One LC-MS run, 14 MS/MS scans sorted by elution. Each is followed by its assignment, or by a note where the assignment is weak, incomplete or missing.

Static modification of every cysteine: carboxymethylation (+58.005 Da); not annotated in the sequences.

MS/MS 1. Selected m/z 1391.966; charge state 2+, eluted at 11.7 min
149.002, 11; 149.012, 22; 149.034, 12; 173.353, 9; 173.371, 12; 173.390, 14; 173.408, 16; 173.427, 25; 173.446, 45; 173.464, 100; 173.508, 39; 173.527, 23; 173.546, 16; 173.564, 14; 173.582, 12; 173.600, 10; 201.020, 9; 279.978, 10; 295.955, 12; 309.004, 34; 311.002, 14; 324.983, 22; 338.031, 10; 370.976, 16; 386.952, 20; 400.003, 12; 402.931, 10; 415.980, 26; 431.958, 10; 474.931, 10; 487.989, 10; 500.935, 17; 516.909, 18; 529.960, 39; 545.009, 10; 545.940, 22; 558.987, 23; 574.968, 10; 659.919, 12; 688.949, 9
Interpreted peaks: no assignments
Top hit: none found

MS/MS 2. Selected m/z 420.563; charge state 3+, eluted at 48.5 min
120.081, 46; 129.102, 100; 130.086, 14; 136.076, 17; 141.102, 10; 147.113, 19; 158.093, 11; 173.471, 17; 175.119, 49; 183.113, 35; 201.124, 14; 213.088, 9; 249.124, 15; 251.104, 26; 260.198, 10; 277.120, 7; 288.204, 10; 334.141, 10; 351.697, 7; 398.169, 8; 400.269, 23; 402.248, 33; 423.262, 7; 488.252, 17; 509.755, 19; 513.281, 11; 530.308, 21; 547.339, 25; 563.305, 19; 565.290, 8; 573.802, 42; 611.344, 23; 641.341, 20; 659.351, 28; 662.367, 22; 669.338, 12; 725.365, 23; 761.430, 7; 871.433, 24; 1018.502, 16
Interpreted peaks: no assignments
Top hit: unidentified

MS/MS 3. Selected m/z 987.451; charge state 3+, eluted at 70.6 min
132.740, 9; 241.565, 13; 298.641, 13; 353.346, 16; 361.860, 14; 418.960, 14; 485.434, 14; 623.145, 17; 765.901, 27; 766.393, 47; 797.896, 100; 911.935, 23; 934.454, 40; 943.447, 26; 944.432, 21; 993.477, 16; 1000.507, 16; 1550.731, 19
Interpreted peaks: no assignments
Top hit: no peptide assigned

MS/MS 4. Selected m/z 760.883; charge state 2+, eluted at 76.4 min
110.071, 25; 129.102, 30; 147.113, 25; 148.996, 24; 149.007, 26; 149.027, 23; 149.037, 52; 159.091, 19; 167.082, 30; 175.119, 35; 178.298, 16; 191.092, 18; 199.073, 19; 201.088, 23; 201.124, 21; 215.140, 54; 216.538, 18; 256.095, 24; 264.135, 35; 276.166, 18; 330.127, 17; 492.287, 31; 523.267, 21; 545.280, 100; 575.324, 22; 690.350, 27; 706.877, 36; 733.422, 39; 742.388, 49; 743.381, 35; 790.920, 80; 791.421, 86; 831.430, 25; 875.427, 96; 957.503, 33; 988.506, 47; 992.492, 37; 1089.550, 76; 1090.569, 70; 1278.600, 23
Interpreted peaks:
147.11	y_1+
831.43	y_7+
1090.57	y_9+
690.35	b_5+
875.43	b_7+
988.51	b_8+
129.10	y_1-H2O+
159.09	imm(W)
Top hit: LWMMKGQIEEQK
Match probability: 35%
Other possibilities: n/a

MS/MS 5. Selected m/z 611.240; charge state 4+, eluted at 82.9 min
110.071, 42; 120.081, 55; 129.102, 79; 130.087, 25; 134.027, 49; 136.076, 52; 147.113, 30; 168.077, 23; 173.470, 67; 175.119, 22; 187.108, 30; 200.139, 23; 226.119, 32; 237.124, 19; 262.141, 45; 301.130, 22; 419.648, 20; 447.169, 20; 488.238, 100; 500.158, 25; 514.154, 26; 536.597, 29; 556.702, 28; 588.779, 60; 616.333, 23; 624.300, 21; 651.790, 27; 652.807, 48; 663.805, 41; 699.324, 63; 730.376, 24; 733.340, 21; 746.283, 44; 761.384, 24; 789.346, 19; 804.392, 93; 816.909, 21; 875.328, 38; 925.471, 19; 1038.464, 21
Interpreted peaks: no assignments
Top hit: unassigned

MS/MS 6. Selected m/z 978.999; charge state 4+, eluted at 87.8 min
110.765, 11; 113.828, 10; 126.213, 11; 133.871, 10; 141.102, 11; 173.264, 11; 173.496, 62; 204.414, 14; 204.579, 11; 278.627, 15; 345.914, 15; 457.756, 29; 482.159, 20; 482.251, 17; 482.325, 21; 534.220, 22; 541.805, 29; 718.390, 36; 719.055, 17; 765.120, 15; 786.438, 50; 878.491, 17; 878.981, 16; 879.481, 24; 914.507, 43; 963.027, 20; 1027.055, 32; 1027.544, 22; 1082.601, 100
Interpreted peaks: no assignments
Top hit: unassigned

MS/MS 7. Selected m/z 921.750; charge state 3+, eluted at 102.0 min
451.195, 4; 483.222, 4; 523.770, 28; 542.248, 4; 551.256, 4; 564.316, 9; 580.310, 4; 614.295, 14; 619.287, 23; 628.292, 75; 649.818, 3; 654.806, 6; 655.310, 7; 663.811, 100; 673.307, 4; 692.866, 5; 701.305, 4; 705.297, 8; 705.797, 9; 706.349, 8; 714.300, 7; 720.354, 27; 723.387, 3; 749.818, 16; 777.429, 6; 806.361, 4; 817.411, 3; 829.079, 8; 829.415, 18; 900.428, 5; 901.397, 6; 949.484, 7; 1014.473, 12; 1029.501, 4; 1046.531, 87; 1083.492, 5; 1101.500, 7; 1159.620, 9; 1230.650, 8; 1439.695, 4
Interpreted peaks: no assignments
Top hit: unknown

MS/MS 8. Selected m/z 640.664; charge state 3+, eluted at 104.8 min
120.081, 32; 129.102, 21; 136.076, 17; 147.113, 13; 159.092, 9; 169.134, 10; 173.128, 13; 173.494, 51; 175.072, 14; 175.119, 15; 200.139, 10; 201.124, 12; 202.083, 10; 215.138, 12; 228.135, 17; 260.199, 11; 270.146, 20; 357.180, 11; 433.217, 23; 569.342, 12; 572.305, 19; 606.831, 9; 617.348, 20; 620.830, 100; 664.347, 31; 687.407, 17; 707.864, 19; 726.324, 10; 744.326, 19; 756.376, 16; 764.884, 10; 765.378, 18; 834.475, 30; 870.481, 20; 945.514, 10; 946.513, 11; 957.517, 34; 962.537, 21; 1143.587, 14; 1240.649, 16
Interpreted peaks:
147.11	y_1+
260.20	y_2+
687.41	y_6+
834.48	y_7+
962.54	y_8+
129.10	y_1-H2O+
945.51	y_8-NH3+
744.33	b_6-H2O+
215.14	a_2+
357.18	internal-NIE
120.08	imm(F)
946.51	y_8-NH3+ iso1
Top hit: ELKCETPVQFANIELK
Match probability: 90%
Other possibilities: n/a

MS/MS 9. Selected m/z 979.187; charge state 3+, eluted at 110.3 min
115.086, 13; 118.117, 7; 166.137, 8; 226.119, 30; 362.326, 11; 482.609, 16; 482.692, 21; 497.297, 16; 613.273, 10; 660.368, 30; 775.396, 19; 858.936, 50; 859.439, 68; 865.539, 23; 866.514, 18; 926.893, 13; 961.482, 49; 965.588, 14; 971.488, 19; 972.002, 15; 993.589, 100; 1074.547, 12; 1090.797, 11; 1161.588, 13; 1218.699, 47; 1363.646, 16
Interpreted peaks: no assignments
Top hit: none found

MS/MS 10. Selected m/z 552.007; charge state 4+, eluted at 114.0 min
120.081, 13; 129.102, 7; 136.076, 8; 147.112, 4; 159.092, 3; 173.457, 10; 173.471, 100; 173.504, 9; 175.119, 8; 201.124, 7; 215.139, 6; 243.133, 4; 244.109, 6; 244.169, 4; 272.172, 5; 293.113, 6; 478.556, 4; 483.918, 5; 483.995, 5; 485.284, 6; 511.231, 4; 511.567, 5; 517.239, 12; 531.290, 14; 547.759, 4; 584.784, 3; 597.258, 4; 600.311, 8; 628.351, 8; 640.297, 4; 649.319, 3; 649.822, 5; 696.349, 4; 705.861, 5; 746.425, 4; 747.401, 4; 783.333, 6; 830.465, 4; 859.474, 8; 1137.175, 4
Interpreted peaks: no assignments
Top hit: unidentified

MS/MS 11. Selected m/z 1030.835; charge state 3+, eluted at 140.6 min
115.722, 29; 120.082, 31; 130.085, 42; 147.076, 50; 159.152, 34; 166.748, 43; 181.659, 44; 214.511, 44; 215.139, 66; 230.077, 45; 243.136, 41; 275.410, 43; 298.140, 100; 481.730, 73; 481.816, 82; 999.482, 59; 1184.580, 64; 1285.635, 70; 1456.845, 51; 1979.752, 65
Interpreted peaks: no assignments
Top hit: no peptide assigned

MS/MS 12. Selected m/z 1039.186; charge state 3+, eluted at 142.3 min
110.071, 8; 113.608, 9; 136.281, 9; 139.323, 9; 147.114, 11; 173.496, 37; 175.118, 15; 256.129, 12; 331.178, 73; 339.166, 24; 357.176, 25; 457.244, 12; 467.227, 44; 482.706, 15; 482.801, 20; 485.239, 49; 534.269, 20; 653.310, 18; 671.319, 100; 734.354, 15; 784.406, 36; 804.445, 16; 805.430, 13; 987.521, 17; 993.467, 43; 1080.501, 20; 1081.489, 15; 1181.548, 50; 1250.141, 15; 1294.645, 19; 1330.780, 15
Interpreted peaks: no assignments
Top hit: unassigned

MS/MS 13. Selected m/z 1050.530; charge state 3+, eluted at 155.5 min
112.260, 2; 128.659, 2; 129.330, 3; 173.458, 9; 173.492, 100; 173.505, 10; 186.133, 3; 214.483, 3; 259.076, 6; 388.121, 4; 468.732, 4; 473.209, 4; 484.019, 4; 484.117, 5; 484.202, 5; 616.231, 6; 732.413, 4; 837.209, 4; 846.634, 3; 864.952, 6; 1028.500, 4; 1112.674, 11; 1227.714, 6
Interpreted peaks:
732.41	y_7+
1112.67	y_11+
1227.71	y_12+
Top hit: VAM[Oxidation]NVYELSSAAGLPCEIDPALVVALSSQK
Match probability: 60%
Other possibilities: n/a

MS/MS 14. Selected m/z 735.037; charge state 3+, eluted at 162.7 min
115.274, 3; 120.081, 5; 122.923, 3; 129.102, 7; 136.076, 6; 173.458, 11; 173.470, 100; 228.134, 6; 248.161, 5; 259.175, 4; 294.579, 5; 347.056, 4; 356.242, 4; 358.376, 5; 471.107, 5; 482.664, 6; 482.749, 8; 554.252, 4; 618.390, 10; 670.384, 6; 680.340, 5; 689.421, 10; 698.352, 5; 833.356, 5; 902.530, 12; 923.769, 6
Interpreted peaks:
248.16	y_2+
618.39	y_6+
689.42	y_7+
902.53	y_9+
129.10	y_1-H2O+
136.08	imm(Y)
Top hit: SDVGYYICQTLNVAGSIITK
Match probability: 60%
Other possibilities: n/a

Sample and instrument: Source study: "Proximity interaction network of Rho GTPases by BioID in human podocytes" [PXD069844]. The sample originates from Homo sapiens. The peptides come from proteins digested with trypsin. Spectra from Orbitrap Fusion.